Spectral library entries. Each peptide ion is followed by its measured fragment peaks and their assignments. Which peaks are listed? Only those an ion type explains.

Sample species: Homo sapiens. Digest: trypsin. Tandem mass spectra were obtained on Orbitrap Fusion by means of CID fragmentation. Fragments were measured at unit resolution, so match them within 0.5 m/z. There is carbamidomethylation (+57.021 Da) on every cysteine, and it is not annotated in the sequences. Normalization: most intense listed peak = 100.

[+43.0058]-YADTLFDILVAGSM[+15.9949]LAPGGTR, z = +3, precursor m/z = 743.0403
487.22 70 y5
488.10 15 y5 M+1
558.19 9 y6
671.30 7 y7
769.85 23 b14-H2O^2
779.09 14 b14^2
810.96 18 y16^2
835.54 11 b15^2
867.67 4 y17^2
871.02 100 b16^2
918.22 6 y18^2
962.43 40 y10
963.31 17 y10 M+1
975.68 7 y19^2
1265.43 5 b11
Estimated probability: 0.90